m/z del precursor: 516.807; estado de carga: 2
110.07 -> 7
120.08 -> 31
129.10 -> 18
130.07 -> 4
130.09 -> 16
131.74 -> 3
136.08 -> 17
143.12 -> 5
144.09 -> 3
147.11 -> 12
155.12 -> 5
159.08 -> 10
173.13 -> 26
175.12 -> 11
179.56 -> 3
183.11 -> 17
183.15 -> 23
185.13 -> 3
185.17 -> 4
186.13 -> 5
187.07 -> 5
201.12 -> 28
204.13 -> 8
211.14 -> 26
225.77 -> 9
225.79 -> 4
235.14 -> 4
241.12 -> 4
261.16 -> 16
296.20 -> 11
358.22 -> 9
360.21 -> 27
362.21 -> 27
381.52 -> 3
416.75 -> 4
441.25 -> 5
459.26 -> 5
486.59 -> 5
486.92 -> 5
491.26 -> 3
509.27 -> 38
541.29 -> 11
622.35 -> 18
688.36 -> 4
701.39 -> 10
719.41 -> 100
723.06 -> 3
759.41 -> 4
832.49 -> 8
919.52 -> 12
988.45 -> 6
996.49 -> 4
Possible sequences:
#1 LSLPLFTGGK (0.99)
PTMs: none
Matched intensity: 78%
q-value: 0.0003
Order not shown by the fragments: none
Identified fragments: 719.41: y7, 509.27: y5, 120.08: imm. F, 201.12: b2, 362.21: y4, 360.21: y7++, 173.13: a2, 211.14: internal-LP, 183.15: internal-LP-CO, 622.35: y6, 129.10: y1-H2O, 183.11: b2-H2O, 130.09: y1-NH3, 261.16: y3, 919.52: y9, 147.11: y1, 296.20: b3-H2O, 159.08: internal-TG, 701.39: y7-H2O, 358.22: internal-PLF, 832.49: y8, 204.13: y2, 186.13: y2-H2O, 459.26: internal-PLFT, 416.75: y8++, 491.26: y5-H2O

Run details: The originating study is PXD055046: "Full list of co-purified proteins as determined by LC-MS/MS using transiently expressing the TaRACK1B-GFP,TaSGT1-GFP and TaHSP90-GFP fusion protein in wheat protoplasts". The sample was sourced from Triticum aestivum. GFP-tagged wheat proteins TaRACK1B, TaSGT1 and TaHSP90 were transiently expressed in wheat protoplasts and immunoprecipitated to identify their co-purifying interacting proteins by LC-MS/MS. Each run holds the pull-down of one bait protein. Sample details: material: protoplasts; genotype: transient expression of TaSGT1-GFP; treatment: bait TaSGT1-GFP; time: 16 h after transfection; extract: immunoprecipitation eluate. For digestion, trypsin was used. For these spectra the fragmentation method was HCD.